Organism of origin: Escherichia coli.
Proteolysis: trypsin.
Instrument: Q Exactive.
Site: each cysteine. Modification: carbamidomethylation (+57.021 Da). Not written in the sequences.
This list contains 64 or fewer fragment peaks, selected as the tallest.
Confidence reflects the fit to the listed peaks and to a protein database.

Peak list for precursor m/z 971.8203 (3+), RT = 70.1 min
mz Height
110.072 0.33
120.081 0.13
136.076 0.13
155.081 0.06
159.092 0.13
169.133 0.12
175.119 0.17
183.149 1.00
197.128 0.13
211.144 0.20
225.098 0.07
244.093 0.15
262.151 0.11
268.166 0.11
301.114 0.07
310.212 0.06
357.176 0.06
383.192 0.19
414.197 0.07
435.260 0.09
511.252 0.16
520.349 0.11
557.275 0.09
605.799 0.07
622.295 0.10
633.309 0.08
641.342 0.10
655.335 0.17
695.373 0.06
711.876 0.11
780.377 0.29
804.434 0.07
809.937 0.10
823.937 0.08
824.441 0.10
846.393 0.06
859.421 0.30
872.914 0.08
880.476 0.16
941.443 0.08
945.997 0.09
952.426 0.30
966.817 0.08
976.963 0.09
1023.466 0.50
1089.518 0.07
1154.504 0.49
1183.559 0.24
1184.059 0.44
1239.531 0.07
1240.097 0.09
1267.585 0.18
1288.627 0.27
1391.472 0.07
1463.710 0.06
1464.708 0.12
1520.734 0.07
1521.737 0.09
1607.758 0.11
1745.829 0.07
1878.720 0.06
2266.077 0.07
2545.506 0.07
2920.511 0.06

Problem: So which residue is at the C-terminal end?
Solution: Arginine, symbol R.

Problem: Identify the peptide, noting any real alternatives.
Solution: [-17.0265]-QLLPIGDQIAHHSGPVIMAGDFNAWSR
P(correct): 99%

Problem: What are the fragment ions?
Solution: 110.07 -> immonium H, 120.08 -> immonium F, 155.08 -> int(GP), 159.09 -> immonium W, 175.12 -> y1, 183.15 -> int(LP-28), 197.13 -> a2, 211.14 -> int(LP), 225.10 -> int(HS), 244.09 -> int(DQ), 262.15 -> y2, 268.17 -> int(PIG), 301.11 -> int(GDQ), 310.21 -> a3, 357.18 -> int(DQI), 383.19 -> int(PIGD), 414.20 -> int(IGDQ), 435.26 -> b4, 511.25 -> int(PIGDQ), 633.31 -> y5, 780.38 -> y6, 823.94 -> b16^2, 824.44 -> b16^2 isotope, 859.42 -> y24^3, 872.91 -> y16^2, 880.48 -> b17^2, 941.44 -> y17^2, 946.00 -> b18^2, 952.43 -> y8, 976.96 -> y18^2, 1023.47 -> y9, 1154.50 -> y10, 1183.56 -> y22^2, 1184.06 -> y22^2 isotope, 1240.10 -> y23^2, 1267.59 -> y11, 1288.63 -> y24^2, 1463.71 -> y13, 1520.73 -> y14, 1521.74 -> y14 isotope, 1607.76 -> y15